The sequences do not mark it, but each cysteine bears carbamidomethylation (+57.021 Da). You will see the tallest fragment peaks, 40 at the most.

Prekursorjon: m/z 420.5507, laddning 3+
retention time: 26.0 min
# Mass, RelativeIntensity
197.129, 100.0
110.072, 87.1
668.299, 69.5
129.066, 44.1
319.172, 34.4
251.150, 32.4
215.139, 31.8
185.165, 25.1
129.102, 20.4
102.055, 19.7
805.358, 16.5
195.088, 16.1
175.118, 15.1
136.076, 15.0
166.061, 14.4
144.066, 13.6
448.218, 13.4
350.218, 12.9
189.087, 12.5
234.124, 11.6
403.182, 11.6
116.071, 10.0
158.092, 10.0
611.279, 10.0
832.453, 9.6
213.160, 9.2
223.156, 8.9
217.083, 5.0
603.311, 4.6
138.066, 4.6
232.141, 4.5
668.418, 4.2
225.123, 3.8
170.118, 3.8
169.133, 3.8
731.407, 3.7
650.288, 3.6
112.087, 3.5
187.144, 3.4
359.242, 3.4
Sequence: EIVLHGYESGR 0.99
PTMs: none
Molecular formula: C55H86N16O18
Share of listed intensity explained: 65%
Neutral mass: 1258.630 Da
Fragment matches: 175.118 (y1); 232.141 (y2); 319.172 (y3); 448.218 (y4); 611.279 (y5); 668.299 (y6); 805.358 (y7); 403.182 (y7++); 158.092 (y1-NH3); 650.288 (y6-H2O); 225.123 (b2-H2O); 102.055 (a1); 215.139 (a2); 185.165 (internal IV-CO); 189.087 (internal ES-CO); 195.088 (internal HG); 213.160 (internal IV); 217.083 (internal ES); 223.156 (internal LH-CO); 251.150 (internal LH); 350.218 (internal VLH); 110.072 (imm(H)); 112.087 (imm(R-NH3)); 136.076 (imm(Y))

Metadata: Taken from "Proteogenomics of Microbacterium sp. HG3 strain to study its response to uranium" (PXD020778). The biological material was derived from Microbacterium sp. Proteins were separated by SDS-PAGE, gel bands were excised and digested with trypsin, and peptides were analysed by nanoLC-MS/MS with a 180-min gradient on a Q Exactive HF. Sample details: strain: HG3. Proteolytic enzyme: trypsin. Mass spectrometer used: Q Exactive HF.